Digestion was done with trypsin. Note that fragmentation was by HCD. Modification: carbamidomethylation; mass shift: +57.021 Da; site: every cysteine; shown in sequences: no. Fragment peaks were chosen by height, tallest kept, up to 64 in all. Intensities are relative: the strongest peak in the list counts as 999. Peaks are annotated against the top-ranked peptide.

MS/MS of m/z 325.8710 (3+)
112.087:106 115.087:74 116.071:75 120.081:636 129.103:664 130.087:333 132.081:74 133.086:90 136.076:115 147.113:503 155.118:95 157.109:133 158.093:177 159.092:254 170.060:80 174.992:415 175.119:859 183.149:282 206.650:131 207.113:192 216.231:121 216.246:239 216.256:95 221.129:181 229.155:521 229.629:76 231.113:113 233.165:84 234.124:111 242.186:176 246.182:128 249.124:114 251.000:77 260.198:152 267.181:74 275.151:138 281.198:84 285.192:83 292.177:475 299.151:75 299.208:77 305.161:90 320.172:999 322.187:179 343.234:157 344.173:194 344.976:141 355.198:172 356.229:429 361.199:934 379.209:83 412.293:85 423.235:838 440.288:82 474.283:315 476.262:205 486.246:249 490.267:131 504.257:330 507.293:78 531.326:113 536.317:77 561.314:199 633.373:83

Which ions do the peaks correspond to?
ion	m/z
y1 +K	147.11
y2 +V	246.18
y4 +NF	507.29
b3 +KGV	285.19
b4 +A	356.23
y1-H2O	129.10
y1-NH3	130.09
y2-NH3	229.16
y4-NH3	490.27
b3-H2O	267.18
imm F	120.08

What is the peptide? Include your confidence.
1. KGVAINFVK	good, 95%
Probably co-isolated: LKTPITFR, charge 3, m/z 325.87; its peaks: y1 175.12, b2 242.19, y2 322.19, b3 343.23, y3 423.24, b4 440.29, y4 536.32, y5 633.37